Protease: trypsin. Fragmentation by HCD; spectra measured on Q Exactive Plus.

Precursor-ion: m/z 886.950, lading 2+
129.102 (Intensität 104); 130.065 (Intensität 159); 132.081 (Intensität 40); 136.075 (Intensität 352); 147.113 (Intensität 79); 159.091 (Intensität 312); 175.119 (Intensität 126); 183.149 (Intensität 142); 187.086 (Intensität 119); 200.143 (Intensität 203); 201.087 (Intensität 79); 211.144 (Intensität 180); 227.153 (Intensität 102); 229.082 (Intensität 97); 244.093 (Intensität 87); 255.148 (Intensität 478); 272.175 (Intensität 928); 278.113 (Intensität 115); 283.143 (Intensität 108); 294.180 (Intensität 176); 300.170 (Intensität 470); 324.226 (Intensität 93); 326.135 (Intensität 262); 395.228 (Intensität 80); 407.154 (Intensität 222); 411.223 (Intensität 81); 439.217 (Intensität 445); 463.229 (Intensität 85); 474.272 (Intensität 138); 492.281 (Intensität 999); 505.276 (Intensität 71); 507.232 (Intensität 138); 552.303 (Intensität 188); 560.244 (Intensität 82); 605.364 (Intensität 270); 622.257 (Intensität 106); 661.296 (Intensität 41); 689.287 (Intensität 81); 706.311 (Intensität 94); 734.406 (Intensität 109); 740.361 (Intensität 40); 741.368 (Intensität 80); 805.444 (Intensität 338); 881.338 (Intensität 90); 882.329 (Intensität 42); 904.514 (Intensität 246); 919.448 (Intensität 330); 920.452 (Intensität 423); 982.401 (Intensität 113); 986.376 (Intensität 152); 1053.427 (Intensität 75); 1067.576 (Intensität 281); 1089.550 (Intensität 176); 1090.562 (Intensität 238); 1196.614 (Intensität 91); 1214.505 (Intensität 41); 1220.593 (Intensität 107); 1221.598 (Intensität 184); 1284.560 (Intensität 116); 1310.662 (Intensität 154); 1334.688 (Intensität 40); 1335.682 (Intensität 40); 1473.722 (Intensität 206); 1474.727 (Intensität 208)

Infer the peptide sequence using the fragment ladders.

The neutral mass calculated from the precursor m/z 886.950 and charge 2+ is 1771.885 Da.

The y ions, taken from the C-terminus, build up from water plus a proton (19.018):
y1 147.113: +128.095 = K
y2 294.180: +147.067 = F
y3 395.228: +101.048 = T
y4 492.281: +97.053 = P
y5 605.364: +113.083 = L/I
y6 734.406: +129.042 = E
y7 805.444: +71.038 = A
y8 904.514: +99.070 = V
y9 1067.576: +163.062 = Y
y10 1196.614: +129.038 = E
y11 1310.662: +114.048 = N
y12 1473.722: +163.060 = Y
Beyond the last y ion, up to the whole peptide (MH+): 299.17 = a mass that would fit L/I + W

b ions read from the N-terminal end; the starting point is a proton (1.007):
b2 300.170: +299.163 = a mass that would fit L/I + W
b3 463.229: +163.059 = Y
b5 706.311: +243.082 = a mass that would fit D + Q, or E + N, or G + W

That gives <gap 299.163>YNEYVAELPTFK; these steps do not settle the rest. Read L as L or I.

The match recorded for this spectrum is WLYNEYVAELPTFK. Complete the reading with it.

Gap 299.163 -> WL (299.163)
Its calculated mass is 1771.882 Da, and the precursor gives 1771.885.

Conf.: 0.99
Ions assigned: y1-H2O at 129.102, imm(Y) at 136.075, y1 at 147.113, imm(W) at 159.091, internal-LP-CO at 183.149, internal-AE at 201.087, internal-LP at 211.144, internal-NE at 244.093, a2 at 272.175, internal-YN at 278.113, y2 at 294.180, b2 at 300.170, y3 at 395.228, internal-YNE at 407.154, internal-AELP at 411.223, b3 at 463.229, y4-H2O at 474.272, y4 at 492.281, b4-NH3 at 560.244, y5 at 605.364, b5-NH3 at 689.287, b5 at 706.311, y6 at 734.406, y7 at 805.444, y8 at 904.514, y9 at 1067.576, y10 at 1196.614, y11 at 1310.662, y12 at 1473.722, y12 13C at 1474.727